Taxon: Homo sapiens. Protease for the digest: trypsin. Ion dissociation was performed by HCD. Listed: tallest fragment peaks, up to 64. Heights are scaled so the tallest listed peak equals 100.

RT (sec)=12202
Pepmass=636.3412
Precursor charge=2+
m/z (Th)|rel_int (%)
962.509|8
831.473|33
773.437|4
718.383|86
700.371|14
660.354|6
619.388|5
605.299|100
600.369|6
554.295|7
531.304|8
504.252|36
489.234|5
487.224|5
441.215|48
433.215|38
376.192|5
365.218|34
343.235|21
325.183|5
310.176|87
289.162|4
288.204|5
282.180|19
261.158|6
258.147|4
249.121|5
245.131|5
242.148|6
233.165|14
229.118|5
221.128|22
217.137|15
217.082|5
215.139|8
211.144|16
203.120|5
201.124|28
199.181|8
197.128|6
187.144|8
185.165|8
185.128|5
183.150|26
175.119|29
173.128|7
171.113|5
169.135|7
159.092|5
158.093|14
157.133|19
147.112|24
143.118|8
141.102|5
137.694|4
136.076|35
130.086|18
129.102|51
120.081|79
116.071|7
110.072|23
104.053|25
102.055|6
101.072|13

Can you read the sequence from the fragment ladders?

The precursor at m/z 636.3412 with charge 2+ has a neutral mass of 1270.668 Da.

y series, reading in from the C-terminus, initial value water plus a proton (19.018):
y1 175.119: +156.101 = R
y ion 289.162: +114.043 = perhaps N, or G + G
y ion 376.192: +87.030 = S
y ion 433.215: +57.023 = G
y ion 504.252: +71.037 = A
y ion 605.299: +101.047 = T
y ion 718.383: +113.084 = L/I
y ion 831.473: +113.090 = L/I
y ion 962.509: +131.036 = M
Mass difference, last y ion to MH+: 309.17 = a gap (residues unknown)

Beginning at a proton (1.007), read the b ions from the N-terminus:
b ion 310.176: +309.169 = a gap (residues unknown)
b ion 441.215: +131.039 = M
b ion 554.295: +113.080 = L/I

What the steps support is <gap 309.169>MLLTAGS<gap 114.043>R; they leave the rest open. Mass does not tell L from I, so L stands for either.

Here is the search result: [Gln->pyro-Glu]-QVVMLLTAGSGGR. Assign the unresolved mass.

- [Gln->pyro-Glu]-QVV: calculated 309.169, observed 309.169
- GG: calculated 114.043, observed 114.043
Total: 1270.670 Da calculated, 1270.668 Da from the precursor.

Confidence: 0.99
Ion assignments:
imm(Q)	101.072
imm(M)	104.053
y1-NH3	158.093
y1	175.119
internal LT-CO	187.144
internal LT-H2O	197.128
internal LT	215.139
internal ML-CO	217.137
internal ML	245.131
a3	282.180
y3	289.162
b3	310.176
y4	376.192
y5	433.215
b4	441.215
y6-NH3	487.224
y6	504.252
b5	554.295
y7	605.299
y8-H2O	700.371
y8	718.383
y9	831.473
y10	962.509